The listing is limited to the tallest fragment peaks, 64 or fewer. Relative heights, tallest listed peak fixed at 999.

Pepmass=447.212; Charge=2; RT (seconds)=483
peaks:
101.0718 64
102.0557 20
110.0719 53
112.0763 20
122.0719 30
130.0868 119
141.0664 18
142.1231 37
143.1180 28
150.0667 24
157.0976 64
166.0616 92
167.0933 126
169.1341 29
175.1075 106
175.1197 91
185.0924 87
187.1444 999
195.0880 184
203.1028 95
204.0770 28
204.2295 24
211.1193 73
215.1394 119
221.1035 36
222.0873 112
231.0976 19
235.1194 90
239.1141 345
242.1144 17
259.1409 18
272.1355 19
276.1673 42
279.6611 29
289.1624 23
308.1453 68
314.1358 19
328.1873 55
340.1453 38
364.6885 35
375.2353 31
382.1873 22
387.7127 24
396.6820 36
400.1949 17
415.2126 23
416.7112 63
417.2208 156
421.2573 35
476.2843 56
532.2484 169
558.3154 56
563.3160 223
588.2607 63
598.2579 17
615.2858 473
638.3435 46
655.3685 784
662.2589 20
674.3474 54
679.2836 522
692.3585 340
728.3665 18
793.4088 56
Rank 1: TIM[Oxidation]DQNR
Probability correct: 65%
Competing matches: TLM[Oxidation]DQNR, 35%
I/L variants: identical fragment masses.
Observed mass: 892.409 Da
Annotation under the best match: a2 (187.1444); y5 (679.2836); y5-CH4SO (615.2858); y4 (532.2484); y3 (417.2208); b2 (215.1394); y1 (175.1197); y5-CH4SO^2+ (308.1453); imm. Q (101.0718); y5^2+ (340.1453); y2 (289.1624); precursor-CH4SO^2+ (415.2126); y5-NH3 (662.2589); y2-NH3 (272.1355); y6-CH4SO (728.3665); y3-NH3 (400.1949)

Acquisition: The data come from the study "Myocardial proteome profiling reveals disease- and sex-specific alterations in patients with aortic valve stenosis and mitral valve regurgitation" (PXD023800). Source species: Homo sapiens. The sample: run type: pooled QC; method: Q Exactive HF-X, label-free data-dependent acquisition, unfractionated. Cleaved with trypsin. Fragmented using HCD.